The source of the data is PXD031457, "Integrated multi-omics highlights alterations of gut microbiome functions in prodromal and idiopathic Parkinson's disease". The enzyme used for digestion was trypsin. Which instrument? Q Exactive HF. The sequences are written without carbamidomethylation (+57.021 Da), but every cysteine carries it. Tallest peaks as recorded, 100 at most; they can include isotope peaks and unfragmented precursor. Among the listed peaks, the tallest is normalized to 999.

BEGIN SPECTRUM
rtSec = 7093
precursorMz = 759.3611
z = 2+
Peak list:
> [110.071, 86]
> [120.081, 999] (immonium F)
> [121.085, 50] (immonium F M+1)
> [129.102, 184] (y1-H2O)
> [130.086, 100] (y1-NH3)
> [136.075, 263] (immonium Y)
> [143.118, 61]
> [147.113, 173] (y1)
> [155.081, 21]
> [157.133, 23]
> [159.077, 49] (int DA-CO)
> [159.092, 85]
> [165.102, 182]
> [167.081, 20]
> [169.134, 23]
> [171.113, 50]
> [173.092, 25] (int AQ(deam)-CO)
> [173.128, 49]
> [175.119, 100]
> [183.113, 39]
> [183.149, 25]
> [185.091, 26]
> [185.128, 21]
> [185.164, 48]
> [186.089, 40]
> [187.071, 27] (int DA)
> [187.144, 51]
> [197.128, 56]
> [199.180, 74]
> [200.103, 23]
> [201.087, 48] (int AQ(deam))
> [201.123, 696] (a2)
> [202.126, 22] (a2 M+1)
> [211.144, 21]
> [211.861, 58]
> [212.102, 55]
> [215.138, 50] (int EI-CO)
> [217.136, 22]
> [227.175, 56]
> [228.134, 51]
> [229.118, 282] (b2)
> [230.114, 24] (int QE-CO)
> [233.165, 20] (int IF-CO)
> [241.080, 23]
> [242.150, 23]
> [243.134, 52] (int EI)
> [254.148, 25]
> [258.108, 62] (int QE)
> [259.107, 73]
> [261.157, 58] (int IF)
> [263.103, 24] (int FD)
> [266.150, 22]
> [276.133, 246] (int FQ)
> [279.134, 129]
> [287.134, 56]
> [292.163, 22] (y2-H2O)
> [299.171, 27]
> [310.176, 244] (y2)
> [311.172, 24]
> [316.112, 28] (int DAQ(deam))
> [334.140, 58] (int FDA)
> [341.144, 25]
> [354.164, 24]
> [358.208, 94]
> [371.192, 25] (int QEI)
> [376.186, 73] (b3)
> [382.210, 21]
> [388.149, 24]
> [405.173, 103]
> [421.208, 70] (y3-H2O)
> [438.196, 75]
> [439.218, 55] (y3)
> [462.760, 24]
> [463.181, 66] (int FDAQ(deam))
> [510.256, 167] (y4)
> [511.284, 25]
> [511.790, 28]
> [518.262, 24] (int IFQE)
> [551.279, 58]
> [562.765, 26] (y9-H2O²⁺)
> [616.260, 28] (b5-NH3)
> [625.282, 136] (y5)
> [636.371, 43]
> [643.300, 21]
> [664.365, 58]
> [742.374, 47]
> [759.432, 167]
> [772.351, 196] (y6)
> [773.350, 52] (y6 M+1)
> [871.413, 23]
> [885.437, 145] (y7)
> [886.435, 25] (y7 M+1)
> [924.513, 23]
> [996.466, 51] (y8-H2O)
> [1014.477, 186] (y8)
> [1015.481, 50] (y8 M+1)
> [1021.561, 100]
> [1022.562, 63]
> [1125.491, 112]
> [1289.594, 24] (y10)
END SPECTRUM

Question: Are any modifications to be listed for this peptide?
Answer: Yes - deamidation on Q10.

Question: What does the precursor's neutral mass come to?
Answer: Mass (neutral) 1516.708 Da, computed as (m/z − 1.00728) × 2.

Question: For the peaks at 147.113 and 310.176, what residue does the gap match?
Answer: The gap is 163.063, which matches tyrosine (Y), residue mass 163.063.

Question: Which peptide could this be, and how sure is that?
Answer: DIFQEIFDAQ(deam)YK
Estimated confidence: almost certain
Runners-up: nothing close

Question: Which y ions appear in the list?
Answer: y1, y2, y3, y4, y5, y6, y7, y8 and y10.

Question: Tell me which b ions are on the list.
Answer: b2 and b3.

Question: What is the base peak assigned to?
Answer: It is immonium F at m/z 120.081: the immonium ion of phenylalanine.

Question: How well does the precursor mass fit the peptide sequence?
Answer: Theory gives m/z 759.3616; the error is then -0.6 ppm.